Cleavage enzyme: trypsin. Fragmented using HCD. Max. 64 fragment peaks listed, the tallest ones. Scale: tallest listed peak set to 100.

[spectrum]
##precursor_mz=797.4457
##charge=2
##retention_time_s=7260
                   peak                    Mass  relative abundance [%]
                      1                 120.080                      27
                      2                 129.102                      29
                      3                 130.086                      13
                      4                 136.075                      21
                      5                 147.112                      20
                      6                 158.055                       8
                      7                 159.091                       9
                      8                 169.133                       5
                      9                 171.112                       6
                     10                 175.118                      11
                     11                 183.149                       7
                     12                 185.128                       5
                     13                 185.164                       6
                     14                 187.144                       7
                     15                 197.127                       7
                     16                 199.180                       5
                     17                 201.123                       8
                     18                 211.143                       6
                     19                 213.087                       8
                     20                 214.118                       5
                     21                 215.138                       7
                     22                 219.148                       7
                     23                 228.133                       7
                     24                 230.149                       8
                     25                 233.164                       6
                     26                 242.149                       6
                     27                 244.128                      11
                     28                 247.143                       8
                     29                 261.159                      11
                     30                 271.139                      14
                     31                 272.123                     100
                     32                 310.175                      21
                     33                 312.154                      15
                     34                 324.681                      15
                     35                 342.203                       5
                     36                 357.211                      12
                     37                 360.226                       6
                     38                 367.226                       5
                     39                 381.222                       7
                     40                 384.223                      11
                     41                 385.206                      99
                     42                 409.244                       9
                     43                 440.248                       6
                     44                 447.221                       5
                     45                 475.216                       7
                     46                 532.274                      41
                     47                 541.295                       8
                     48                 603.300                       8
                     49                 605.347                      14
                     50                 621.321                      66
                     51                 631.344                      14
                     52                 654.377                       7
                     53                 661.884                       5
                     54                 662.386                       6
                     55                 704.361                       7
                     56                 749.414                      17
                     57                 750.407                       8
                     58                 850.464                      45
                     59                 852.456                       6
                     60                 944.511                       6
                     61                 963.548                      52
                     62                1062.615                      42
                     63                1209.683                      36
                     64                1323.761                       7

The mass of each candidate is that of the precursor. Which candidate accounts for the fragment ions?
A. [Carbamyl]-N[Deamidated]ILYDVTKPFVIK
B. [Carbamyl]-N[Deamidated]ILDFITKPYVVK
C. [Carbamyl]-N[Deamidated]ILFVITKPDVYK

Candidate C. Matched b and y ions by option: 6 for A, 6 for B and 15 for C.

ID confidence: 99%
Labelled peaks: 120.080: imm F, 129.102: y1-18, 130.086: y1-17, 136.075: imm Y, 147.112: y1, 187.144: IT-28 internal, 197.127: IT-18 internal, 213.087: PD internal, 215.138: IT internal, 219.148: FV-28 internal, 230.149: TK internal, 233.164: LF-28 internal, 244.128: a2, 247.143: FV internal, 261.159: LF internal, 272.123: b2, 310.175: y2, 312.154: PDV internal, 357.211: a3, 360.226: LFV internal, 385.206: b3, 409.244: y3, 440.248: KPDV internal, 475.216: PDVY internal, 532.274: b4, 605.347: y10^2, 621.321: y5, 631.344: b5, 661.884: y11^2, 662.386: y11^2 iso1, 749.414: y6, 850.464: y7, 963.548: y8, 1062.615: y9, 1209.683: y10